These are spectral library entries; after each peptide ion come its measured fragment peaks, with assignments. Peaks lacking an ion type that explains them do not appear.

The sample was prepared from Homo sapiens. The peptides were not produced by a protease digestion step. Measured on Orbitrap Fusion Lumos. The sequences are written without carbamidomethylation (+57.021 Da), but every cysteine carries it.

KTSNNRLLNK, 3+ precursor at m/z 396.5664
129.102	770 y1-H2O
130.086	206 y1-NH3
147.113	192 y1
244.128	49 y2-NH3
261.155	133 y2
399.217	62 b7-NH3++
455.757	49 b8-NH3++
512.782	69 b9-NH3++
521.292	44 b9++
521.786	76 y9-NH3++
626.399	48 y5-NH3
684.341	112 b6-NH3
757.468	62 y6
854.481	122 y7-NH3
871.504	88 y7
958.545	558 y8
1059.587	999 y9
Estimated confidence: 99%

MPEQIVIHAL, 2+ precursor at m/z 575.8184
104.053	102 imm M
110.071	92 imm H
227.102	64 int. PE
340.197	160 y3
355.159	81 int. PEQ
358.141	48 b3
453.280	103 y4
468.242	42 int. PEQI
552.349	76 y5
567.308	64 precursor-NH3++
665.432	115 y6
680.395	72 int. PEQIVI
698.350	58 b6
793.494	140 y7
811.438	121 b7
922.535	243 y8
948.493	274 b8
1019.589	775 y9
1150.623	999 precursor
Estimated confidence: 99%

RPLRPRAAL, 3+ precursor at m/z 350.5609
112.087	27 imm R-NH3
132.102	58 y1
237.134	25 b2-NH3
254.159	48 b2
438.774	52 y8-NH3++
523.344	72 b4
527.328	145 y5
666.402	36 y6-NH3
759.470	120 b6-NH3
779.486	37 y7-NH3
830.507	149 b7-NH3
876.539	86 y8-NH3
893.565	341 y8
901.545	193 b8-NH3
1049.665	999 precursor
Estimated confidence: 99%

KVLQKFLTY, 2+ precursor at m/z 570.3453
120.080	124 imm F
136.076	207 imm Y
182.081	222 y1
210.159	98 b2-H2O
228.170	112 b2
283.128	505 y2
517.313	98 int. LQKF
561.833	238 precursor-NH3++
671.376	195 y5
744.479	160 b6
799.433	177 y6
857.563	515 b7
912.519	999 y7
930.609	464 a8
940.595	213 b8-H2O
958.604	320 b8
1011.584	251 y8
Estimated confidence: 99%

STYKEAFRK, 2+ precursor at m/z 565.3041
129.102	215 y1-H2O
136.076	34 imm Y
161.092	12 a2
189.087	13 b2
334.139	13 b3-H2O
521.319	30 y4
609.285	11 b5
650.361	117 y5
778.456	107 y6
941.519	156 y7
983.488	32 b8
1042.568	27 y8
1129.596	999 precursor
Estimated confidence: 99%

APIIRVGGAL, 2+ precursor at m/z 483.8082
132.102	82 y1
141.102	115 a2
169.097	156 b2
183.149	98 int. PI-CO
203.138	30 y2
211.144	57 int. PI
282.180	30 b3
416.249	21 y5
480.329	21 int. PIIR
551.364	32 b5
572.351	116 y6
685.435	625 y7
736.480	28 a8
764.474	202 b8
798.518	694 y8
807.520	31 a9
835.517	147 b9
895.572	999 y9
966.604	69 precursor
Estimated confidence: 99%